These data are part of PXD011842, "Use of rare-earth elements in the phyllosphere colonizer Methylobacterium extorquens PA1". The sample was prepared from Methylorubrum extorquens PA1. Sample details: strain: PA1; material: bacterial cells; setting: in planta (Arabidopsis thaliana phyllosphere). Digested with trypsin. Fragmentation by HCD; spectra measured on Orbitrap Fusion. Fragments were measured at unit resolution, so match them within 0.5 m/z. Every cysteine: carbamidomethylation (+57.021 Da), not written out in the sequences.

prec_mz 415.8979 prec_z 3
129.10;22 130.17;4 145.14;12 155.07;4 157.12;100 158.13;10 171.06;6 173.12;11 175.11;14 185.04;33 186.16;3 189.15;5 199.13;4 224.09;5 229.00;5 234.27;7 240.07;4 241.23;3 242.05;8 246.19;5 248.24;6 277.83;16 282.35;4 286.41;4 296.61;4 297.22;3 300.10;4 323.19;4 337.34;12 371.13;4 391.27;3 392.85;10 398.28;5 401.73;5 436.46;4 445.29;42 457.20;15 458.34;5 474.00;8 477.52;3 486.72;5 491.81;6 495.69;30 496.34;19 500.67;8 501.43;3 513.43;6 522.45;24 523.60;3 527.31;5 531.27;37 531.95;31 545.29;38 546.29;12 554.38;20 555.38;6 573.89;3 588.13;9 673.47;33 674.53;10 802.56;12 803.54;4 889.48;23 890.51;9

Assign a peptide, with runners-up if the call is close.
- ALATSEKEGLAR	0.99

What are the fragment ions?
175.11 = y1, 246.19 = y2, 545.29 = y5, 673.47 = y6, 337.34 = y6++, 802.56 = y7, 401.73 = y7++, 889.48 = y8, 445.29 = y8++, 495.69 = y9++, 531.27 = y10++, 588.13 = y11++, 185.04 = b2, 500.67 = b10++, 398.28 = y4-H2O, 522.45 = y10-H2O++, 157.12 = a2 or y1-H2O, 546.29 = y5 M+1, 674.53 = y6 M+1, 803.54 = y7 M+1, 890.51 = y8 M+1

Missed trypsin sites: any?
Total missed: 1 (after K7).